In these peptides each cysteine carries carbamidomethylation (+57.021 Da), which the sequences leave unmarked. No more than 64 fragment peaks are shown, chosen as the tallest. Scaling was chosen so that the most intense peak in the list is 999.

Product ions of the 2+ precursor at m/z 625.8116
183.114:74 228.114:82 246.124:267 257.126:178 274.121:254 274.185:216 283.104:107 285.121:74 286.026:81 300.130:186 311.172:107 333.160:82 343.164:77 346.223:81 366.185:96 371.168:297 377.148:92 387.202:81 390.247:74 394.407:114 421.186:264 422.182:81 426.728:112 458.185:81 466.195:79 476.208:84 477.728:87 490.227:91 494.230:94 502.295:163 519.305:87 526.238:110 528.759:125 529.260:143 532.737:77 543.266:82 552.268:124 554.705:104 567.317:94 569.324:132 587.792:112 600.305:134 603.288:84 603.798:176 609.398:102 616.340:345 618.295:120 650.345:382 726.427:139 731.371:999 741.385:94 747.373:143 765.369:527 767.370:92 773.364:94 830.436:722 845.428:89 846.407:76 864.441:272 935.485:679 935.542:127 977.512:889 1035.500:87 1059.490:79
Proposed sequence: SWFVDNVEVR (confident, 99%)
PTMs: none; Precursor mass error: -0.4 ppm; Share of listed intensity explained: 38%; Neutral mass: 1249.609 Da; Cleavage: one end was not made by the enzyme; Residues the ladder does not order: S1-W2, V7-E8, V9-R10
Interpreted peaks: 731.371 -> y6; 977.512 -> y8; 830.436 -> y7; 616.340 -> y5; 246.124 -> a2; 421.186 -> b3; 274.121 -> b2; 274.185 -> y2; 502.295 -> y4; 366.185 -> y6(2+); 458.185 -> DNVE internal; 1059.490 -> b9-NH3

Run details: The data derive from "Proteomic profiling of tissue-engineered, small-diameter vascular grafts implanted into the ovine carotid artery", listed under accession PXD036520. Source species: Ovis aries. Proteomic profiling of biodegradable small-diameter tissue-engineered vascular grafts explanted from the sheep carotid artery after long-term implantation, to find molecular signatures of graft remodelling or failure. Grafts are compared with intact contralateral carotid arteries from the same animals. Peptides were produced with trypsin as the protease. Measured on timsTOF Pro.